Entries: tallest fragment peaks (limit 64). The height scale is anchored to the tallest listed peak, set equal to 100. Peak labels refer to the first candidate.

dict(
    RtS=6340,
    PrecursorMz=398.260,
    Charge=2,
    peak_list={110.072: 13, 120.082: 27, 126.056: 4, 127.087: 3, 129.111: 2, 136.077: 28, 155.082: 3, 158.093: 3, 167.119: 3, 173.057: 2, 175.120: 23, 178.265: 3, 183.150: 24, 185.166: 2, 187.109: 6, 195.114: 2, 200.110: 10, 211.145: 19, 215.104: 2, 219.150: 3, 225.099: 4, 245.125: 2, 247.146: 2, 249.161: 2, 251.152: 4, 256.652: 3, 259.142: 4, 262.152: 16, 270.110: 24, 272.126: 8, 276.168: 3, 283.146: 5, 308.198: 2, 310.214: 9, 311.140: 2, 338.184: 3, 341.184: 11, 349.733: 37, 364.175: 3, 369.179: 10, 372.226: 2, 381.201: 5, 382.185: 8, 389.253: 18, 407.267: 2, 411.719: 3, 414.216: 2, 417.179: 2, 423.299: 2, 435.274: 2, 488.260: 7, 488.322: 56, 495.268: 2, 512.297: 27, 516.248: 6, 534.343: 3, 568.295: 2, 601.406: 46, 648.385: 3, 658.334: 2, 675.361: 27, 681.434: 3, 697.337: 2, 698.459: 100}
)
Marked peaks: 175.12 y1 +R, 276.17 y2 +T, 389.25 y3 +I, 488.32 y4 +V, 601.41 y5 +L, 698.46 y6 +P, 349.73 y6(2+), 195.11 b2 +PP, 308.20 b3 +L, 407.27 b4 +V, 158.09 y1-NH3, 259.14 y2-NH3, 372.23 y3-NH3, 681.43 y6-NH3, 167.12 a2, 183.15 PL-CO internal, 211.15 PL internal, 310.21 PLV internal, 423.30 PLVI internal
Match: PPLVITR (0.99)
Elemental formula: C37H66N10O9 | Bond coverage: 6 of 6 | Protein match: ornithine aminotransferase (rocD, Q2K3I7) | Species: Rhizobium etli | Measured neutral mass: 794.505 Da

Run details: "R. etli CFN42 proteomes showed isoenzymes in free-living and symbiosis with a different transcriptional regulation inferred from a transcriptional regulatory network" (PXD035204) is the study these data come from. The sample material stems from Rhizobium etli CFN 42. The sample: strain: CFN42; material: bacteroids from root nodules; setting: symbiosis with Phaseolus vulgaris; time: 18 days post-inoculation. Protease: trypsin. Which instrument and fragmentation? LTQ and HCD.